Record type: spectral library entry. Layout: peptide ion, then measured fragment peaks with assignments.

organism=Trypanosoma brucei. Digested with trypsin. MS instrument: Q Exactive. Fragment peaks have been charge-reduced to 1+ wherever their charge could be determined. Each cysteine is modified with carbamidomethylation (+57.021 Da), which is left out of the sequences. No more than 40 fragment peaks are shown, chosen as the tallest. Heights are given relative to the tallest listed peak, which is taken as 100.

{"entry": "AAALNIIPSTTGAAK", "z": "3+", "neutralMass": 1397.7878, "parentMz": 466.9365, "mzs": [110.0718,115.0870,120.0812,129.1027,136.0760,143.0817,147.1129,175.1194,185.0922,185.1651,212.1028,213.1601,214.1188,228.1344,299.1716,326.1512,327.2013,346.2097,370.2097,389.2527,390.2096,396.2248,412.2538,424.2191,441.2456,447.2567,459.2572,502.3360,509.3087,537.3047,548.3049,554.3313,572.3408,635.3375,649.4052,675.3818,714.3784,719.4144,732.3892,897.4861], "intensities": [5,8,12,10,6,8,6,10,5,27,6,11,8,10,12,6,6,6,6,10,6,5,7,15,24,6,17,7,9,11,7,20,9,12,14,7,7,42,100,10], "ion": ["","a2","","y1-H2O","","b2","y1","","internal PS","","","","b3","internal LN","internal ALN","","b4","y4","internal AALN","","","","internal ALNI","b5-NH3","b5","y5","","","","b6-NH3","y6","b6","","y7","b7-H2O","","y8-H2O","","y8",""]}
Certainty: 0.99

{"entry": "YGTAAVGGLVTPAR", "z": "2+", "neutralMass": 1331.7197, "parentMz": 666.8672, "mzs": [136.0760,157.1339,175.1194,185.1289,215.1394,221.0924,243.1341,287.0990,298.2121,301.1514,304.1295,314.1721,322.1408,326.1828,343.2086,347.1709,348.1536,375.1679,418.2103,419.1911,444.2581,446.2059,464.2134,543.3270,545.2723,634.2681,713.4323,747.3546,770.4531,834.3851,869.5221,905.4229,940.5596,1011.5949,1016.4500,1034.4652,1147.5520,1218.5863,1471.7968,1567.8328], "intensities": [15,16,6,24,8,8,11,6,5,6,13,6,8,5,9,4,5,6,5,6,10,13,5,10,5,10,19,5,100,21,51,35,33,13,8,29,12,5,5,9], "ion": ["immonium Y","","y1","","","b2","","","","internal GTAA","b3-H2O","","b3","y3-NH3","y3","","","b4-H2O","","","y4","b5-H2O","b5","y5","b6-H2O","","y7","","y8","","y9","","y10","y11","","","","","",""]}
Certainty: 0.99

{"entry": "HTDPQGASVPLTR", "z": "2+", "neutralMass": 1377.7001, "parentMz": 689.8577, "mzs": [101.0716,110.0719,129.1029,130.0867,136.0761,147.1133,175.1193,195.0888,201.1238,211.1194,235.1439,239.1140,242.1498,244.1296,257.1609,258.1447,275.1716,292.1056,300.1550,336.1300,352.1978,354.1419,369.1606,387.1710,397.1550,415.1650,486.3035,540.2661,708.4064,800.4651,856.9212,1025.5754,1140.5962,1241.6237,1314.5728,1360.7028,1378.7166,1575.7588,1713.8201,1825.9128], "intensities": [6,40,11,4,7,6,17,7,4,3,3,30,4,4,8,14,13,9,4,9,5,21,6,7,13,8,7,3,10,7,4,74,14,4,4,33,100,13,9,12], "ion": ["immonium Q","immonium H","","","","","y1","","","a2","","b2","","","","internal ASV","","","","b3-H2O","","b3","","","","","y4","","","y8","","y10","y11","","","","p","","",""]}
Certainty: 0.99

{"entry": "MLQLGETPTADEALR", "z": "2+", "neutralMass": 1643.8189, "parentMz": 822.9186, "mzs": [101.0716,110.0721,120.0813,129.1028,136.0761,147.1132,171.1496,175.1192,197.1289,217.1374,235.1087,242.1502,245.1318,251.1505,260.1073,261.0904,263.1038,283.1451,292.1301,311.1401,373.1911,382.1772,392.1457,488.2859,513.2780,559.3220,801.3674,872.4413,922.4427,923.4305,952.5103,959.4379,973.4972,981.4954,982.4921,1102.5283,1106.5084,1107.4974,1159.5615,1272.6385], "intensities": [55,30,64,25,53,16,33,40,13,32,20,22,14,30,15,15,31,18,28,49,46,58,24,17,21,14,41,100,28,28,23,60,54,14,18,16,22,14,87,48], "ion": ["immonium Q","","","","","","","y1","","a2","","","b2","","","","","","","","b3","","","y4","","","","y8","","","","","y9","","","","","","y11","y12"]}
Certainty: 0.99

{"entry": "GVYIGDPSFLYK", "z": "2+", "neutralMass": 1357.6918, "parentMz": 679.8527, "mzs": [101.0714,102.0555,110.0719,120.0814,129.1026,130.0655,130.0863,133.0861,136.0759,147.1130,157.0976,159.0918,169.1335,175.1197,183.1496,197.1285,199.1807,211.1443,228.1338,249.1599,275.1398,277.1552,310.1749,320.1608,332.1611,333.1906,350.9815,428.0664,445.2444,468.0995,608.3066,617.2925,754.4138,869.4412,926.4644,1013.5018,1039.5485,1040.5389,1239.5884,1356.6735], "intensities": [4,5,5,10,27,7,6,10,100,11,8,10,4,5,5,5,5,6,7,29,6,4,7,27,6,4,6,4,4,6,4,11,55,4,44,4,12,4,7,4], "ion": ["","","","immonium F","a2","","y1-NH3","","immonium Y","y1","b2","","","","","","","","","internal YI-CO","","internal YI","y2","b3","internal PSF","","","","internal PSFL","","internal PSFLY","","y6","y7","y8","","y9","","",""]}
Certainty: 0.99